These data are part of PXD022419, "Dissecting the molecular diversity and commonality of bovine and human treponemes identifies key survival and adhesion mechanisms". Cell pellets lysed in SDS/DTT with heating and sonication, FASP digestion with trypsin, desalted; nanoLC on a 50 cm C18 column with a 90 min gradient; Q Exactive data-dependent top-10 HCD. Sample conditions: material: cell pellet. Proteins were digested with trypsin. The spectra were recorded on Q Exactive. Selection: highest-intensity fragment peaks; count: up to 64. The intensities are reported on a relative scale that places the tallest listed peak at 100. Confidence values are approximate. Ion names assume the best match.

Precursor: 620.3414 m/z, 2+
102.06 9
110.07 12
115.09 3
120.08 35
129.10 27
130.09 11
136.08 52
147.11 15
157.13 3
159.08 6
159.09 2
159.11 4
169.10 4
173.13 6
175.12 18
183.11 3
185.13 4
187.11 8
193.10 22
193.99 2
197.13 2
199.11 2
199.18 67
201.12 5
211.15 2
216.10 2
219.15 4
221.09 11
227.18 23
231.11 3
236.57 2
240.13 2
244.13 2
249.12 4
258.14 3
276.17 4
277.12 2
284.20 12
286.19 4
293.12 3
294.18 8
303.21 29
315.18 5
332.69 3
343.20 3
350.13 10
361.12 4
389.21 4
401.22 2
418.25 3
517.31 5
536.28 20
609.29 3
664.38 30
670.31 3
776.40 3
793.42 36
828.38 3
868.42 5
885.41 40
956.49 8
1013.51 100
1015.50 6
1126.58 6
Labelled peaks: 147.11: y1+ | 303.21: y2+ | 418.25: y3+ | 517.31: y4+ | 664.38: y5+ | 332.69: y5++ | 793.42: y6+ | 956.49: y7+ | 1013.51: y8+ | 1126.58: y9+ | 227.18: b2+ | 284.20: b3+ | 129.10: y1-H2O+ | 130.09: y1-NH3+ | 286.19: y2-NH3+ | 401.22: y3-NH3+ | 776.40: y6-NH3+ | 199.18: a2+ | 193.10: int(GY-CO) | 221.09: int(GY) | 249.12: int(EF-CO) | 277.12: int(EF) | 293.12: int(YE) | 350.13: int(GYE) | 102.06: imm. E | 120.08: imm. F | 136.08: imm. Y
Top candidate: LLGYEFVDRK
Confidence: near certain
Mods: none
Elemental formula: C58H90N14O16
Precursor error: +1.9 ppm
Cleavages seen: 9 of 9
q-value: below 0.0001
Source protein: Phospholipid-binding domain protein (FUT82_12620, A0A0B7GWB4)
Stretches of unproven order: none